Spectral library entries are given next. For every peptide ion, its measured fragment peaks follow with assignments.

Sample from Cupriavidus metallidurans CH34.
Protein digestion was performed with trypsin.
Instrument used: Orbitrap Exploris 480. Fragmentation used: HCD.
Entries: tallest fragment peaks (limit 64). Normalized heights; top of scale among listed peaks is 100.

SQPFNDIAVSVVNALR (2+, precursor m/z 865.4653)
155.082	4	?
157.134	5	?
159.091	20	?
169.097	9	?
171.112	6	?
175.118	6	y1
181.097	3	?
183.149	4	?
185.128	4	?
186.124	4	?
199.107	3	?
212.103	5	?
213.086	9	?
215.139	4	?
216.097	6	b2
217.133	10	?
226.119	3	?
228.134	3	?
230.113	3	?
245.128	5	?
254.150	4	?
261.157	4	?
284.126	3	?
327.126	3	?
327.170	3	?
328.114	4	?
353.218	3	?
359.170	5	?
399.187	3	?
427.186	3	?
474.200	10	?
474.288	3	?
500.770	3	?
527.332	3	?
555.328	8	y5-NH3
556.321	3	?
559.287	3	?
581.324	6	?
589.322	6	?
695.422	3	?
750.372	5	?
757.400	5	?
758.456	11	y7
767.404	100	?
777.391	4	?
800.418	7	?
838.482	4	?
857.526	8	y8
867.462	6	?
887.453	3	?
914.478	3	?
928.558	18	y9
958.491	4	?
977.505	3	?
978.500	4	?
1041.644	6	y10
1070.562	4	?
1078.559	4	?
1126.575	5	?
1156.662	5	y11
1236.604	3	?
1270.712	7	y12
1514.835	9	y14
1515.865	6	?
Posterior probability: 99%